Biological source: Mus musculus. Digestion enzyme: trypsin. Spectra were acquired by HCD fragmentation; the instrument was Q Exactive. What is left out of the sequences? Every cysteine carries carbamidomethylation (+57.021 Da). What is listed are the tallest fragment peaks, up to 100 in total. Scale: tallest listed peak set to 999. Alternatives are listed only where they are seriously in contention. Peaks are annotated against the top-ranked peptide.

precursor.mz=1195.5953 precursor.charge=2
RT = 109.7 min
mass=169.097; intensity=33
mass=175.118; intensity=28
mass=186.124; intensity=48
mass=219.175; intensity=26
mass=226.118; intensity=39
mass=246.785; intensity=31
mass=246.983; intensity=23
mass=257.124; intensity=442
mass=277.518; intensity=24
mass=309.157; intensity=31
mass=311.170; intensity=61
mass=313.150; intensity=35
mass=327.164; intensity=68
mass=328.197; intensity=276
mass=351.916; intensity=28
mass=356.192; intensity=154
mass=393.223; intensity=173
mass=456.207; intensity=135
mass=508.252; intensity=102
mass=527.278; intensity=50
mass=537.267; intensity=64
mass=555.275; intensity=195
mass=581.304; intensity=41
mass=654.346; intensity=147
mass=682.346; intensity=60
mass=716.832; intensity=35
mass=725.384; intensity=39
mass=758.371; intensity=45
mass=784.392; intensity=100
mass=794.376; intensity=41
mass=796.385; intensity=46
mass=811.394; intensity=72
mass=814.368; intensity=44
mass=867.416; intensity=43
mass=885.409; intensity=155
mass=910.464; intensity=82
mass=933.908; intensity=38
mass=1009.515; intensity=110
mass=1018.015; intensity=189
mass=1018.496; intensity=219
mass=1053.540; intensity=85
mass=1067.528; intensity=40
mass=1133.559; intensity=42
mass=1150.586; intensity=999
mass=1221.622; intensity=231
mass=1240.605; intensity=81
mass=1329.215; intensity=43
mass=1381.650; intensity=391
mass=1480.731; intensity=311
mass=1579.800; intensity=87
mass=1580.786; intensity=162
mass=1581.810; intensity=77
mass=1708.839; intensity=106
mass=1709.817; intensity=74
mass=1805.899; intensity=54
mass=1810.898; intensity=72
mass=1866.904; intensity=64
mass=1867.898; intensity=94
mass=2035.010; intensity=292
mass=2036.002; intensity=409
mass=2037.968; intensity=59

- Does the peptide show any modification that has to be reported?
  No modification to report.

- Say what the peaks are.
  175.118 → y1
393.223 → y3
508.252 → y4
784.392 → y6
1053.540 → y9
1150.586 → y10
1221.622 → y11
1381.650 → y12
1480.731 → y13
1579.800 → y14
1708.839 → y15
1866.904 → y17
2035.010 → y19
1018.015 → y19^2
1067.528 → y20^2
257.124 → b3
356.192 → b4
581.304 → b7
682.346 → b8
811.394 → b9
910.464 → b10
1009.515 → b11
1240.605 → b13
1133.559 → y10-17
794.376 → b9-17
328.197 → a4
169.097 → internal PA
226.118 → internal PAG
311.170 → internal NVP
327.164 → internal PAGT
456.207 → internal PAGTE
555.275 → internal PAGTEV
1867.898 → y17 isotope
2036.002 → y19 isotope

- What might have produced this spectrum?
  * AANVPAGTEVVCAPPTAYIDFAR, 99%

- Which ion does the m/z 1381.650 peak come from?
  m/z 1381.650 is y12: the last 12 residues (CAPPTAYIDFAR), charge 1+.

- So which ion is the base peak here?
  The peak at m/z 1150.586 is the ion y10, which here means the last 10 residues (PPTAYIDFAR), charge 1+.

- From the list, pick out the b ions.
  b3, b4, b7, b8, b9, b10, b11 and b13.

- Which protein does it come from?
  Triosephosphate isomerase (Tpi1, P17751), residues 31 to 53.